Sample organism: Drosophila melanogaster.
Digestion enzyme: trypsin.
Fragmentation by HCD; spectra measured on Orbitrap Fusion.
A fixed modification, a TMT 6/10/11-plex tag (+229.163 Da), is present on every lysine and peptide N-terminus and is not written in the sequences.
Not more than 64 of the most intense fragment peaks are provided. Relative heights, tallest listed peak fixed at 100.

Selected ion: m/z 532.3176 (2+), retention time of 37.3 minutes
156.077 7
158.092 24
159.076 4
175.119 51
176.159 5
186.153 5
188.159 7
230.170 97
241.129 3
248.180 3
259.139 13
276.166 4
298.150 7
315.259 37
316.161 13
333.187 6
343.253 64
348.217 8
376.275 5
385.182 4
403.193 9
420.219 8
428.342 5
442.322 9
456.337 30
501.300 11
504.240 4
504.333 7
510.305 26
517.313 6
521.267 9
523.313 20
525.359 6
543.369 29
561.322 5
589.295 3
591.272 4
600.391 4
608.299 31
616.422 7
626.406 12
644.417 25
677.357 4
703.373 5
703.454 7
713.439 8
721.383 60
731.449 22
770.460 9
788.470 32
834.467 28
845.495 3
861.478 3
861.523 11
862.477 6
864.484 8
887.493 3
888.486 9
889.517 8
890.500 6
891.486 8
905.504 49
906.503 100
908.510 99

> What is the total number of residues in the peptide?
It has 8 residues.

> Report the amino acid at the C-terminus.
R (arginine).

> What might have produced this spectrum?
LLSTSGTR (0.99)

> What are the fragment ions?
y1-NH3 = 158.092, internal GT = 159.076, y1 = 175.119, cleaved tag = 230.170, y2-NH3 = 259.139, y2 = 276.166, a1 = 315.259, y3-NH3 = 316.161, y3 = 333.187, b1 = 343.253, y4-NH3 = 403.193, y4 = 420.219, a2 = 428.342, b2 = 456.337, y5-NH3 = 504.240, y5 = 521.267, precursor-H2O++ = 523.313, b3-H2O = 525.359, b3 = 543.369, y6-NH3 = 591.272, y6 = 608.299, a4 = 616.422, b4-H2O = 626.406, b4 = 644.417, y7-H2O = 703.373, a5 = 703.454, b5-H2O = 713.439, y7 = 721.383, b5 = 731.449, b6-H2O = 770.460, b6 = 788.470, a7 = 861.523, b7 = 889.517

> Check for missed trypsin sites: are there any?
No.